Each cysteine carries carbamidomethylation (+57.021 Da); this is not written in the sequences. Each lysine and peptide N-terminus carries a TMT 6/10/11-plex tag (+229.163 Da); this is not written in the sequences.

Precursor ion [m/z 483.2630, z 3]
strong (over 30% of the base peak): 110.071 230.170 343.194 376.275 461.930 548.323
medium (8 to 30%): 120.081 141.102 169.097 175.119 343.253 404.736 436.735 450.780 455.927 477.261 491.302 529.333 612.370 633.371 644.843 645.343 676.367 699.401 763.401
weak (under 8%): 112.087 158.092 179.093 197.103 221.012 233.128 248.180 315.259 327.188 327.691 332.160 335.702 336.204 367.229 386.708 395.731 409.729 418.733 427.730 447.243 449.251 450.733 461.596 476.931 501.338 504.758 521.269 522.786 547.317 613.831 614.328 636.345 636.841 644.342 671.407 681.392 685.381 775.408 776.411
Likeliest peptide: IWM[Oxidation]SHGDK [almost certain]
Modified residues: oxidation on M3 | Formula: C59[13C]8H104N14[15N]2O17S | Precursor error: -1.6 ppm | Bond coverage: 7 of 7 | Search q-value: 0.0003 | Source protein: GMP synthase [glutamine-hydrolyzing] (guaA, A0A6M4X9F0) | Protein positions: 130-137 | Precursor neutral mass: 1446.767 Da | Residues the ladder does not order: none
Labelled peaks:
mz,ion
376.275,y1
491.302,y2
548.323,y3
685.381,y4
343.194,y4 2+
386.708,y5 2+
343.253,b1
529.333,b2
676.367,b3
763.401,b4
450.733,b5 2+
612.370,b3-CH4SO
699.401,b4-CH4SO
315.259,a1
501.338,a2
461.930,precursor-CH4SO 3+
477.261,precursor-H2O 3+
110.071,imm(H)
230.170,tag ion

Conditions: Taxonomy: Oceanidesulfovibrio marinus. The sample: run type: fraction series; strain: CS1; material: cells. Protein digestion was performed with trypsin. Fragment spectra were generated by HCD and measured on Q Exactive Plus.